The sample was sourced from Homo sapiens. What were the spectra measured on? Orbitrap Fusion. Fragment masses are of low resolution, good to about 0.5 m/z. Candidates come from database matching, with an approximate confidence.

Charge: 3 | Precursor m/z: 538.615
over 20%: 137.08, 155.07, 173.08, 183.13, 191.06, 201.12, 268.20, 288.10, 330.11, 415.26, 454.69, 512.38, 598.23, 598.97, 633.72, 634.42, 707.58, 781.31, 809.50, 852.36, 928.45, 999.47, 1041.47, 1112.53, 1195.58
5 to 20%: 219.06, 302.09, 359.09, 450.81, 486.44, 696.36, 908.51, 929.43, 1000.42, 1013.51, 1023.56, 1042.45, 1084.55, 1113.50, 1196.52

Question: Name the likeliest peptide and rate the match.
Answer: EAFAGDDVIR(+10)DFLK(+8) (almost certain, 99%)

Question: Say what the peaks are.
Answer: 137.08 -> y1-H2O; 155.07 -> y1; 173.08 -> a2; 183.13 -> b2-H2O; 201.12 -> b2; 268.20 -> y2; 330.11 -> b3-H2O; 415.26 -> y3; 450.81 -> b9-H2O^2; 454.69 -> y7^2; 512.38 -> y8^2; 598.23 -> y10^2; 633.72 -> y11^2; 696.36 -> y5; 707.58 -> y12^2; 809.50 -> y6; 908.51 -> y7; 1023.56 -> y8; 1084.55 -> b10; 1195.58 -> y10; 1196.52 -> y10 isotope

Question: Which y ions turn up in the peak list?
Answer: y1, y2, y3, y5, y6, y7, y8, y10, y11 and y12.